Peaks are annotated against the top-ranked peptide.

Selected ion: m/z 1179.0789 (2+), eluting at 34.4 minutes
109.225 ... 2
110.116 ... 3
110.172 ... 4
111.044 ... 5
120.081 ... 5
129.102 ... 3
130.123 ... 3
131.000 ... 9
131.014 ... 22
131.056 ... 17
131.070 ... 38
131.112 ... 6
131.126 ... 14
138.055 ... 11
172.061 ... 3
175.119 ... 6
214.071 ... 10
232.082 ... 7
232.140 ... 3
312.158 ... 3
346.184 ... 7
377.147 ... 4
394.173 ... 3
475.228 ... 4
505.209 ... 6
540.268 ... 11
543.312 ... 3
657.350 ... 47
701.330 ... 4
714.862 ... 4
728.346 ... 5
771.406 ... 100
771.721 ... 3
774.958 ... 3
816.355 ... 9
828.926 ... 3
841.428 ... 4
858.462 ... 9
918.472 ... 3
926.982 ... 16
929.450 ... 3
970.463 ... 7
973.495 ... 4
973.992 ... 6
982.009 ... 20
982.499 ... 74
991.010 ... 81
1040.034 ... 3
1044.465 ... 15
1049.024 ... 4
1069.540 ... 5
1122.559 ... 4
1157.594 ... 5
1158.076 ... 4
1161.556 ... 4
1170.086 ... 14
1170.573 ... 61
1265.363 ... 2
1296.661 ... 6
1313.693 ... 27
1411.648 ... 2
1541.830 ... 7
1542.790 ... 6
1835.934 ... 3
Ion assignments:
* 175.119 = y1
* 232.140 = y2
* 346.184 = y3
* 475.228 = y4
* 858.462 = y7
* 1313.693 = y11
* 657.350 = y11++
* 714.862 = y12++
* 1541.830 = y13
* 771.406 = y13++
* 828.926 = y14++
* 926.982 = y16++
* 991.010 = y17++
* 377.147 = b4
* 505.209 = b5
* 701.330 = b7
* 816.355 = b8
* 929.450 = b9
* 1044.465 = b10
* 728.346 = y6-NH3
* 841.428 = y7-NH3
* 970.463 = y8-NH3
* 1069.540 = y9-NH3
* 1296.661 = y11-NH3
* 1835.934 = y16-NH3
* 918.472 = y16-NH3++
* 982.009 = y17-H2O++
* 982.499 = y17-NH3++
* 1170.086 = precursor-H2O++
* 1170.573 = precursor-NH3++
* 312.158 = PVD internal
* 540.268 = PVDLD internal
* 120.081 = imm F
Call: GGFDQPVDLDNIVEINRENGR
Confidence: high
Chemical formula: C99H157N31O36; Precursor error: +1.1 ppm; Cleavages seen: 11 of 20; Protein: TonB-dependent receptor plug (Celly_1082, F0REV6); Protein positions: 401-421; Organism: Cellulophaga lytica; Precursor neutral mass: 2356.143 Da; Termini: one end was not made by the enzyme

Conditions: The study's record names Cellulophaga lytica and Pseudosulfitobacter pseudonitzschiae. Recorded for this sample: material: cells from agar colonies; medium: RMAR agar (1.2% agar). Proteins were digested with trypsin. Fragmentation by HCD; spectra measured on Orbitrap Exploris 480.